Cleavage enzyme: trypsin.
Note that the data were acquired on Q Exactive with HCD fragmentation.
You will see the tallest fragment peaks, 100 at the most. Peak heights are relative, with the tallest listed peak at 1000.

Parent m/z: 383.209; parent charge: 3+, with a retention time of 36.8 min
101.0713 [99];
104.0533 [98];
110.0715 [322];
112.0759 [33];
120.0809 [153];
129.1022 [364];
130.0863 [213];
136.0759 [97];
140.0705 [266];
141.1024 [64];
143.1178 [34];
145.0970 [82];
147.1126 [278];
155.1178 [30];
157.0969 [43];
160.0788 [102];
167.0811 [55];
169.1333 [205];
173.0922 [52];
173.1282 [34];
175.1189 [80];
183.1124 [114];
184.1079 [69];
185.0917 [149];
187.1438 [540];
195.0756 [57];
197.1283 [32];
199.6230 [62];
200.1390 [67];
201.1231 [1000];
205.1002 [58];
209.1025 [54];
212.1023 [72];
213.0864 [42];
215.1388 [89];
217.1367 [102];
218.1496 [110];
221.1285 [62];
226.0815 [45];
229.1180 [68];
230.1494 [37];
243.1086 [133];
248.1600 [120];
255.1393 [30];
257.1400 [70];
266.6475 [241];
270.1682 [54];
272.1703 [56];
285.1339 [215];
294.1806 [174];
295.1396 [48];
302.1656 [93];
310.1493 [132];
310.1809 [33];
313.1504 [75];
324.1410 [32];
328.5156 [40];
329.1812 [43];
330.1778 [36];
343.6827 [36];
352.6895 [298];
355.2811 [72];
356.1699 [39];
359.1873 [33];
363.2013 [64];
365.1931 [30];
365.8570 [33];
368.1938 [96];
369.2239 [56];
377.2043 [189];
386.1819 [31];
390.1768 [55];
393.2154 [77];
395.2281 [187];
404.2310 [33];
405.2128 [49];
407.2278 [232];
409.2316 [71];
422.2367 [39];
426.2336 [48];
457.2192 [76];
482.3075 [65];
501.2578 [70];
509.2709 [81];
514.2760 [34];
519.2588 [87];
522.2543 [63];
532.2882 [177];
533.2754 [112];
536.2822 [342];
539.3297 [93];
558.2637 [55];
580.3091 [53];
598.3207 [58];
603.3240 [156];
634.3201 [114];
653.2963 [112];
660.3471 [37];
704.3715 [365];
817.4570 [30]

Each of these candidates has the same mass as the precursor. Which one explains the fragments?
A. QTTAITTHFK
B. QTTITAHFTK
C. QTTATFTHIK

Pick B, QTTITAHFTK. Totals of matched b and y ions: 7 for A, 12 for B and 4 for C.

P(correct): 0.99
Fragment matches:
a1 101.0713
Imm-H 110.0715
Imm-F 120.0809
y1-H2O 129.1022
y1-NH3 130.0863
y1 147.1126
b2-H2O 212.1023
b2-NH3 213.0864
y2-H2O 230.1494
y2 248.1600
y4 2+ 266.6475
y5 2+ 302.1656
internal TAH 310.1493
b3-H2O 313.1504
y6-H2O 2+ 343.6827
y6 2+ 352.6895
internal AHF 356.1699
b7-H2O 2+ 368.1938
internal HFT 386.1819
y3 395.2281
y7 2+ 409.2316
b4-H2O 426.2336
internal TAHF 457.2192
b9 2+ 501.2578
y4-H2O 514.2760
y4 532.2882
b6-H2O 598.3207
y5 603.3240
y6 704.3715
y7 817.4570